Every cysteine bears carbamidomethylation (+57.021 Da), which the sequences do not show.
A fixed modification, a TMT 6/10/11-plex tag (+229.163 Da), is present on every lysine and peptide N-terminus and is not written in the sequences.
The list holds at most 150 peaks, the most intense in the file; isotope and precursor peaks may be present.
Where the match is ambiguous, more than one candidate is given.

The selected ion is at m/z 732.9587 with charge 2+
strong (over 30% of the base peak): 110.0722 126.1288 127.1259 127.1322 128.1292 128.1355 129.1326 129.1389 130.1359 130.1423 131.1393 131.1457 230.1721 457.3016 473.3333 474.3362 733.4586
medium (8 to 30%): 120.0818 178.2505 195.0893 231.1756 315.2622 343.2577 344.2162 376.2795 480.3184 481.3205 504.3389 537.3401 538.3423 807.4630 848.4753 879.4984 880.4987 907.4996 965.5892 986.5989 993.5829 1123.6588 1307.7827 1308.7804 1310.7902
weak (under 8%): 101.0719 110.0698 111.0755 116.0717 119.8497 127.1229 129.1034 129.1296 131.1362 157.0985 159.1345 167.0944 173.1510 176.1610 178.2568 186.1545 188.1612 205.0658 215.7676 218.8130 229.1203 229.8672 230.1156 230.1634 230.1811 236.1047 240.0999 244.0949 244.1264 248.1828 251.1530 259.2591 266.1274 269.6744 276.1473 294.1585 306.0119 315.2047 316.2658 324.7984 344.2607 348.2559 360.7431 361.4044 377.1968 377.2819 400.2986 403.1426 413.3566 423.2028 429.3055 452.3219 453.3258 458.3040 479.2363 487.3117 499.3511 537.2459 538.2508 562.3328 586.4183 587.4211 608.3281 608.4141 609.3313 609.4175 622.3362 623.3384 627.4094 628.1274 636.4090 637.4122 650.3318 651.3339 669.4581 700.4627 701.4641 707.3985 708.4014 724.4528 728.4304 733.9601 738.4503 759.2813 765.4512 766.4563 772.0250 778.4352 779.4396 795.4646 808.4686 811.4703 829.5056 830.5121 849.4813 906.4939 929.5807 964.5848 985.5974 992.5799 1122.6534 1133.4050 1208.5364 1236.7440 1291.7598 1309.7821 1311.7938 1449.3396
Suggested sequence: IHGVENLPK
Conf.: 99%
Alternative assignments: none close
PTMs: only the fixed ones; Chemical formula: C61[13C]8H115N15[15N]2O17; Calculated mass: 1463.8866 Da; Error: +11.1 ppm; Share of listed intensity explained: 58%; Bond coverage: 8 of 8; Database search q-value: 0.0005; Protein match: 1-acyl-sn-glycerol-3-phosphate acyltransferase (Dhaf_3386, B8G2Q4); Residues: 22-30; Taxon: Desulfitobacterium hafniense
Peak assignments: 376.2795 -> y1, 473.3333 -> y2, 586.4183 -> y3, 700.4627 -> y4, 829.5056 -> y5, 985.5974 -> y7, 1122.6534 -> y8, 343.2577 -> b1, 480.3184 -> b2, 537.3401 -> b3, 636.4090 -> b4, 765.4512 -> b5, 879.4984 -> b6, 992.5799 -> b7, 315.2622 -> a1, 452.3219 -> a2, 608.4141 -> a4, 964.5848 -> a7, 294.1585 -> internal HGV, 423.2028 -> internal HGVE, 110.0722 -> imm. H, 230.1721 -> cleaved tag, 126.1288 -> reporter ion, 127.1229 -> reporter ion, 127.1259 -> reporter ion, 127.1322 -> reporter ion, 128.1292 -> reporter ion, 128.1355 -> reporter ion, 129.1296 -> reporter ion, 129.1326 -> reporter ion, 129.1389 -> reporter ion, 130.1359 -> reporter ion, 130.1423 -> reporter ion, 131.1362 -> reporter ion, 131.1393 -> reporter ion, 131.1457 -> reporter ion, 111.0755 -> imm. H M+1, 231.1756 -> cleaved tag M+1, 316.2658 -> a1 M+1, 344.2607 -> b1 M+1, 377.2819 -> y1 M+1, 474.3362 -> y2 M+1, 481.3205 -> b2 M+1, 538.3423 -> b3 M+1, 587.4211 -> y3 M+1

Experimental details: The sample originates from Desulfitobacterium hafniense DCB-2. enzyme=trypsin. Fragmentation was carried out by HCD, with Orbitrap Fusion Lumos as the instrument.